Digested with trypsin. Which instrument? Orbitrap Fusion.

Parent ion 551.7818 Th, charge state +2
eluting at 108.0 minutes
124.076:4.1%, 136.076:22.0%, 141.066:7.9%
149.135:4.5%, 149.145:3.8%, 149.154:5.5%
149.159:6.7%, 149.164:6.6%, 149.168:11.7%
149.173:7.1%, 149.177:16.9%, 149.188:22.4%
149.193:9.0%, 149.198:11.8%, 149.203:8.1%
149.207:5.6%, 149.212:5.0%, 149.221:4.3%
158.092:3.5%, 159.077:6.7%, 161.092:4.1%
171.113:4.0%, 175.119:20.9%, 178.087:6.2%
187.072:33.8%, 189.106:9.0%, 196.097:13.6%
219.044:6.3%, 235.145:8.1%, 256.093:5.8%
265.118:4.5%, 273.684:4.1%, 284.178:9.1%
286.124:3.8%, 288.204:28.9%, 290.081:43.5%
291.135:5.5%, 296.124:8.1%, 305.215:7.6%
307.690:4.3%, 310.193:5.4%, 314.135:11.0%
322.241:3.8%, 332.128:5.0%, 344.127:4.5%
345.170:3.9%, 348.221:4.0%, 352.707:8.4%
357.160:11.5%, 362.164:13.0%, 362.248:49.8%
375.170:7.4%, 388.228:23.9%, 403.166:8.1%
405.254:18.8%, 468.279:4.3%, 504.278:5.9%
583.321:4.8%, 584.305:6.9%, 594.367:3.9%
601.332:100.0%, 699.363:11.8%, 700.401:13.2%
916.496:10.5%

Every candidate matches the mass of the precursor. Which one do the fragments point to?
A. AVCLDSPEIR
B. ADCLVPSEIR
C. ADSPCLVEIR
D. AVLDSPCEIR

Answer: B, ADCLVPSEIR. The b and y ion matches total 4 for A, 9 for B, 4 for C and 3 for D.

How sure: firm, 99%
What each peak is:
158.092	y(1)-NH3
159.077	a(2)
175.119	y(1)
187.072	b(2)
288.204	y(2)
290.081	b(3)
296.124	internal PSE-H2O
314.135	internal PSE
332.128	internal DCL
375.170	a(4)
403.166	b(4)
504.278	y(4)
583.321	y(5)-H2O
584.305	y(5)-NH3
601.332	y(5)
700.401	y(6)
916.496	y(8)